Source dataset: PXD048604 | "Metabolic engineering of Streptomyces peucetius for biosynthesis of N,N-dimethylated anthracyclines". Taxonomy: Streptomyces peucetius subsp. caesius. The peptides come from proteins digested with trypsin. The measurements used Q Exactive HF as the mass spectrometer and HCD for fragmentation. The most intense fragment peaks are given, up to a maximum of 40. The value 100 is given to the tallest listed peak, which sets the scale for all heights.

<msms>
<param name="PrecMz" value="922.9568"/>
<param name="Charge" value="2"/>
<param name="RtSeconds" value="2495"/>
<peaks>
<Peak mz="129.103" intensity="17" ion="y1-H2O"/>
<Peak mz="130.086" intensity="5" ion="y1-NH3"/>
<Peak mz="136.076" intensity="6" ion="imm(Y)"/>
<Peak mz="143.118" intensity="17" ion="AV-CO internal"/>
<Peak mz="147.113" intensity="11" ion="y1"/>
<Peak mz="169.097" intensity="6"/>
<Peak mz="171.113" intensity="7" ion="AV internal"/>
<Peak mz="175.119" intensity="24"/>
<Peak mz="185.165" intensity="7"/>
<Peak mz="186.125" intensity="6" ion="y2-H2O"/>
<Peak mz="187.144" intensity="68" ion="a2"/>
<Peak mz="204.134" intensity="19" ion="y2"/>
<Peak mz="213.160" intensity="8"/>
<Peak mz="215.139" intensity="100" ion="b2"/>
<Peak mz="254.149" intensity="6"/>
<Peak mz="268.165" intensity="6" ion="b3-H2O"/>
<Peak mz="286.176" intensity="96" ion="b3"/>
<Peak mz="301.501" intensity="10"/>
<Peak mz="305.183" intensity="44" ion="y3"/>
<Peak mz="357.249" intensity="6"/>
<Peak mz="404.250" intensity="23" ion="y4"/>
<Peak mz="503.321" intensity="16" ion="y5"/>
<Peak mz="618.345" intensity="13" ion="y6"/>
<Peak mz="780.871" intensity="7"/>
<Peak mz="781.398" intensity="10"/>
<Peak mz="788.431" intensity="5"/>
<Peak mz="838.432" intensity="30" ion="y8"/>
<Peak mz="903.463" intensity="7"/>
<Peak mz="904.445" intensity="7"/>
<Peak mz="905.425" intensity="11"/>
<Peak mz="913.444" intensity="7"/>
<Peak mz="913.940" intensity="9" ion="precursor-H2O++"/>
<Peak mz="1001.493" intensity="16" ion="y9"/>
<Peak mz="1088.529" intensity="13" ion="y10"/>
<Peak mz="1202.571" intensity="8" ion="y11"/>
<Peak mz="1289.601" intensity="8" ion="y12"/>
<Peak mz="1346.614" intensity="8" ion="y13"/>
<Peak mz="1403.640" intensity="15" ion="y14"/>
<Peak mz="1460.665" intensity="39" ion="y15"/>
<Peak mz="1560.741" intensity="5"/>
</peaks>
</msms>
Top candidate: TLAVGGGSNSYGYDVVTGK (very strong, 99%)
PTMs: none
Formula: C80H125N21O29
Error: +2.1 ppm
Matched intensity: 82%
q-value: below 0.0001
Order taken from the database: T1-L2, G12-Y13